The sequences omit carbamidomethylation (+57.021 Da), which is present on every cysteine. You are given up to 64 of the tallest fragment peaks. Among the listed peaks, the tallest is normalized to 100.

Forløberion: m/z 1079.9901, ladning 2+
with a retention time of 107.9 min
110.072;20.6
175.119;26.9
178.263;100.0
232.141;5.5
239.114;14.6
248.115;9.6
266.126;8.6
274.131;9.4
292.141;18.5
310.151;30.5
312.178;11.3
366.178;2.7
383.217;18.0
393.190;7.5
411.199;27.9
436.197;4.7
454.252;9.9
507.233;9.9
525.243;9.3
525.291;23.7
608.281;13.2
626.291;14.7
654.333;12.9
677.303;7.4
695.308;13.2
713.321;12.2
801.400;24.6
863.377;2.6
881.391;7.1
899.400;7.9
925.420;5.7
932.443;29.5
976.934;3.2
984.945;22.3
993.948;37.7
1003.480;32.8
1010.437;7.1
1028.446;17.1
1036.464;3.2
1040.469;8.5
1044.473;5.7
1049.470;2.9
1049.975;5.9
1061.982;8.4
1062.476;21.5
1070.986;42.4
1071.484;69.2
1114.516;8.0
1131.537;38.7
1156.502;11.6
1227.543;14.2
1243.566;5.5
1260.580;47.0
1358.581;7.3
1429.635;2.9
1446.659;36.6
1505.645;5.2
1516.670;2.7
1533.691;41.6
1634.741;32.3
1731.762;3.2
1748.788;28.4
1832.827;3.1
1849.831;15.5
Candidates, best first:
* ATHTNTSWEQAMFEAAAHR (very high, 99%)
Formula: C92H135N29O30S; Precursor mass error: +0.3 ppm; Share of listed intensity explained: 81%; Bond coverage: 18 of 18; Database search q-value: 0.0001; From protein: Alpha-mannosidase protein (RHE_PF00487, Q2JYF9); Species: Rhizobium etli; Measured neutral mass: 2157.966 Da; Order taken from the database: none
Marked peaks:
110.072;20.6 (H immonium)
175.119;26.9 (y1)
178.263;100.0 (unassigned)
232.141;5.5 (unassigned)
239.114;14.6 (internal-TH)
248.115;9.6 (unassigned)
266.126;8.6 (unassigned)
274.131;9.4 (unassigned)
292.141;18.5 (b3-H2O)
310.151;30.5 (b3)
312.178;11.3 (y2)
366.178;2.7 (unassigned)
383.217;18.0 (y3)
393.190;7.5 (b4-H2O)
411.199;27.9 (b4)
436.197;4.7 (unassigned)
454.252;9.9 (y4)
507.233;9.9 (b5-H2O)
525.243;9.3 (b5)
525.291;23.7 (y5)
608.281;13.2 (b6-H2O)
626.291;14.7 (b6)
654.333;12.9 (y6)
677.303;7.4 (unassigned)
695.308;13.2 (b7-H2O)
713.321;12.2 (b7)
801.400;24.6 (y7)
863.377;2.6 (unassigned)
881.391;7.1 (b8-H2O)
899.400;7.9 (b8)
925.420;5.7 (y16^2+)
932.443;29.5 (y8)
976.934;3.2 (unassigned)
984.945;22.3 (y17-H2O^2+)
993.948;37.7 (y17^2+)
1003.480;32.8 (y9)
1010.437;7.1 (b9-H2O)
1028.446;17.1 (b9)
1036.464;3.2 (unassigned)
1040.469;8.5 (unassigned)
1044.473;5.7 (y18^2+)
1049.470;2.9 (unassigned)
1049.975;5.9 (unassigned)
1061.982;8.4 (unassigned)
1062.476;21.5 (unassigned)
1070.986;42.4 (precursor-H2O^2+)
1071.484;69.2 (precursor-NH3^2+)
1114.516;8.0 (y10-NH3)
1131.537;38.7 (y10)
1156.502;11.6 (b10)
1227.543;14.2 (b11)
1243.566;5.5 (unassigned)
1260.580;47.0 (y11)
1358.581;7.3 (b12)
1429.635;2.9 (y12-NH3)
1446.659;36.6 (y12)
1505.645;5.2 (b13)
1516.670;2.7 (y13-NH3)
1533.691;41.6 (y13)
1634.741;32.3 (y14)
1731.762;3.2 (y15-NH3)
1748.788;28.4 (y15)
1832.827;3.1 (unassigned)
1849.831;15.5 (y16)

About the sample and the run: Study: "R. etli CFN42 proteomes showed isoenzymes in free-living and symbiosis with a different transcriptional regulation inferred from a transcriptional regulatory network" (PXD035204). Organism(s): Rhizobium etli CFN 42. Experimental condition: strain: CFN42; material: free-living cells; setting: free-living culture; time: 6 h growth; medium: minimal medium with ammonium chloride and succinate. Protease used: trypsin. Which instrument and fragmentation? LTQ and HCD.